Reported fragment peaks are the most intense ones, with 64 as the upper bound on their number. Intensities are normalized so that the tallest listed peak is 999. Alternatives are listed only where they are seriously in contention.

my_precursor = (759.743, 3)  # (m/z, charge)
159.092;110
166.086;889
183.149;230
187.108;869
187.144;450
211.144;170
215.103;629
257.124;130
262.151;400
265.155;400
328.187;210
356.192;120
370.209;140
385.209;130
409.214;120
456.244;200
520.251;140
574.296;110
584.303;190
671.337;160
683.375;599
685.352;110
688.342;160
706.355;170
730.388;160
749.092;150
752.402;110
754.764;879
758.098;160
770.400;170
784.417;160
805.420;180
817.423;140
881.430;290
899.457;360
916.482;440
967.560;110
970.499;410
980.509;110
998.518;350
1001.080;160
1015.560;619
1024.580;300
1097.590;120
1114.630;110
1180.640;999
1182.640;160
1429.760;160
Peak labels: [(166.09, "y1 +F"), (265.16, "y2 +V"), (970.50, "y9"), (1180.64, "y11 +PL"), (215.10, "b2 +DV"), (328.19, "b3 +L"), (385.21, "b4 +G"), (456.24, "b5 +A"), (584.30, "b6 +Q"), (683.38, "b7 +V"), (770.40, "b8 +S"), (899.46, "b9 +E"), (998.52, "b10 +V"), (1097.59, "b11 +V"), (752.40, "b8-H2O"), (881.43, "b9-H2O"), (980.51, "b10-H2O"), (187.11, "a2"), (183.15, "internal PL-CO"), (211.14, "internal PL"), (257.12, "internal GAQ"), (356.19, "internal GAQV"), (370.21, "internal LGAQ"), (520.25, "internal PEHGV"), (574.30, "internal PLPEH")]
Peptide call: DVLGAQVSEVVPLPEHGVSVVF
Estimated confidence: almost certain
Other contenders: -
Source protein: Methylmalonyl-CoA epimerase, mitochondrial (Mcee, Q9D1I5)
Protein positions: 69-90
Organism: Mus musculus
Observed mass: 2276.207 Da
Order taken from the database: D1-V2, P12-L13, P14-V20

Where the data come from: The sample is from Mus musculus. Cleaved with trypsin. Instrument | Q Exactive.